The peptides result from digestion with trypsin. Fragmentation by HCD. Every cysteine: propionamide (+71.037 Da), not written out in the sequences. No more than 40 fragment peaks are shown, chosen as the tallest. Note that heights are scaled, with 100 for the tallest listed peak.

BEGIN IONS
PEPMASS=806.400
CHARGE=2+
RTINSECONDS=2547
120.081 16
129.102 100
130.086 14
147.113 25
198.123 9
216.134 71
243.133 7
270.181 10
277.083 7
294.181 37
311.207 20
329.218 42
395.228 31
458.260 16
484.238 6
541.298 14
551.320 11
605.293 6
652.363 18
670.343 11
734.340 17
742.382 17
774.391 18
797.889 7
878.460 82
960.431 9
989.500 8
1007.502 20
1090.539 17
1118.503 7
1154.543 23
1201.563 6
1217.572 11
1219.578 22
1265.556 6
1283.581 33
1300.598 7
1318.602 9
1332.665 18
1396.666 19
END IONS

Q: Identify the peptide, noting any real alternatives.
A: {"SKIEM[Oxidation]EPETGVTFK": "firm, 99%"}

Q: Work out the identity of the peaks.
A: 120.081: immonium F, 129.102: y(1)-18, 130.086: y(1)-17, 147.113: y(1), 198.123: b(2)-18, 216.134: b(2), 243.133: IE internal, 277.083: EM[Oxidation] internal, 294.181: y(2), 311.207: b(3)-18, 329.218: b(3), 395.228: y(3), 458.260: b(4), 484.238: PETGV internal, 541.298: b(5)-64, 551.320: y(5), 605.293: b(5), 652.363: y(6), 670.343: b(6)-64, 734.340: b(6), 797.889: prec-17(2+), 878.460: y(8), 960.431: b(8), 989.500: y(9)-18, 1007.502: y(9), 1090.539: y(10)-64, 1118.503: b(10), 1154.543: y(10), 1217.572: b(11), 1219.578: y(11)-64, 1283.581: y(11), 1300.598: b(12)-18, 1332.665: y(12)-64, 1396.666: y(12)

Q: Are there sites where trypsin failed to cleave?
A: Cleavage did not occur after K2; the total is 1.

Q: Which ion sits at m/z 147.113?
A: For m/z 147.113, the assignment is y(1): the last residue (K), charge 1+.

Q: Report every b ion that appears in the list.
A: b2, b3, b4, b5, b6, b8, b10 and b11.

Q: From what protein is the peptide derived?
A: ATPase AAA-type core domain-containing protein (PANT1444_LOCUS8047, A0A7S0EGD0, Phaeocystis antarctica), residues 210 to 223.